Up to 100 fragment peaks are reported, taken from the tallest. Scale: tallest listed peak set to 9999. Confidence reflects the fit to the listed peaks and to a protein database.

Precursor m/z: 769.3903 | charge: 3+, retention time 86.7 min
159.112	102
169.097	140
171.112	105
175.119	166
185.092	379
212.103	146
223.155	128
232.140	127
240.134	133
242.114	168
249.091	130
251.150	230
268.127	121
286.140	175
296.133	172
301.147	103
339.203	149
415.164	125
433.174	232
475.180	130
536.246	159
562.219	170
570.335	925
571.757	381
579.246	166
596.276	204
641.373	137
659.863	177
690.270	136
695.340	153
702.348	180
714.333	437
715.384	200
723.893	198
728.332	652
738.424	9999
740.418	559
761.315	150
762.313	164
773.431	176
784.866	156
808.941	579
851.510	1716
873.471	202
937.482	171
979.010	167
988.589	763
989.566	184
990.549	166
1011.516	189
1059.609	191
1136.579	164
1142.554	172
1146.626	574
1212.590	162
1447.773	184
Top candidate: SPTM[Oxidation]EQAVQTASAHLPAPAAVGR (prob. 0.99)
Modifications: oxidation on M4; Precursor error: +0.3 ppm; Protein's organism: Homo sapiens; Neutral mass: 2305.149 Da; Order taken from the database: S1-P2, T10-A11, A13-H14, P18-V21
Peaks accounted for: 169.10 internal PA, 171.11 internal AV, 175.12 y1, 185.09 b2, 223.16 internal HL-28, 232.14 y2, 240.13 internal APA, 249.09 internal TM[Oxidation], 251.15 internal HL, 268.13 b3-18, 286.14 b3, 296.13 internal SAH, 339.20 internal PAAV, 415.16 b4-18, 433.17 b4, 562.22 b5, 570.34 y6, 641.37 y7, 659.86 y14^2, 690.27 b6, 715.38 y15-17^2, 723.89 y15^2, 728.33 b14^2, 738.42 y8, 761.32 b7, 773.43 y16^2, 784.87 b15^2, 808.94 y17^2, 851.51 y9, 1059.61 y11, 1146.63 y12

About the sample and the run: This one is from Homo sapiens. The study identifies PHF3 as a reader of the phosphorylated RNA polymerase II C-terminal domain and a regulator of transcription and mRNA stability. This dataset maps the PHF3 interactome: FLAG-tagged PHF3 was transiently expressed in HEK293T cells and immunoprecipitated with anti-FLAG beads, with empty-vector immunoprecipitations as controls, across several independent experiments. Experimental condition: strain: HEK293T; material: cells (anti-FLAG immunoprecipitate); treatment: empty vector control; time: 48 h after transfection; extract: glycine eluate, trypsin digest. Proteins were digested with trypsin. Spectra were recorded on Q Exactive using HCD fragmentation.